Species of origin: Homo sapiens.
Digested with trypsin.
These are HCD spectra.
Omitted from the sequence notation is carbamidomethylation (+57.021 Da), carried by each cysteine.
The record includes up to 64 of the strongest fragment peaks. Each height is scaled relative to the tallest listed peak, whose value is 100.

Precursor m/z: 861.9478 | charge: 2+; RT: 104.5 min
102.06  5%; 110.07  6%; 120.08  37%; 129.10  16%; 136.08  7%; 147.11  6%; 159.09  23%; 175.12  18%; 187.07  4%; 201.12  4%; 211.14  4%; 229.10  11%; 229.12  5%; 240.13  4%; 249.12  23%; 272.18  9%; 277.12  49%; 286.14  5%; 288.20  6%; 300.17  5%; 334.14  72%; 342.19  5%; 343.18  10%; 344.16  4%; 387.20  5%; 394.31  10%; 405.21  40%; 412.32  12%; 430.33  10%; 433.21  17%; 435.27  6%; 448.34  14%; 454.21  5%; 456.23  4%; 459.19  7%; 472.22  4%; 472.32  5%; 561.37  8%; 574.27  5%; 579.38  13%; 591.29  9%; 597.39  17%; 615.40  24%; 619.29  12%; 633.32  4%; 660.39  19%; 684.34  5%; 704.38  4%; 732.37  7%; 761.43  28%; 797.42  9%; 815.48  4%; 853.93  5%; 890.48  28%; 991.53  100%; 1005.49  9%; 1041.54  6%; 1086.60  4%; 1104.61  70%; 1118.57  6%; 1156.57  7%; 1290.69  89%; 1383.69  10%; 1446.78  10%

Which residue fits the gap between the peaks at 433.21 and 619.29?
The observed gap, 186.08, agrees with the residue mass of tryptophan (W), 186.08.

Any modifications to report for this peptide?
No reportable modification.

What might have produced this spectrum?
  FEGVWLTETGMALLR (99%)

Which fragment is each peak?
102.06 -> imm E, 120.08 -> imm F, 159.09 -> imm W, 175.12 -> y1, 187.07 -> internal-EG, 249.12 -> a2, 272.18 -> internal-WL-CO, 277.12 -> b2, 286.14 -> internal-EGV, 288.20 -> y2, 300.17 -> internal-WL, 334.14 -> b3, 343.18 -> internal-GVW, 405.21 -> a4, 433.21 -> b4, 472.22 -> internal-EGVW, 472.32 -> y4, 591.29 -> a5, 619.29 -> b5, 660.39 -> y6, 704.38 -> a6, 732.37 -> b6, 761.43 -> y7, 890.48 -> y8, 991.53 -> y9, 1086.60 -> y10-H2O, 1104.61 -> y10, 1290.69 -> y11, 1446.78 -> y13

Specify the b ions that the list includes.
b2, b3, b4, b5 and b6.

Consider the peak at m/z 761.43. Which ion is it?
The ion y7 gives the peak at m/z 761.43; it corresponds to the last 7 residues (TGMALLR), charge 1+.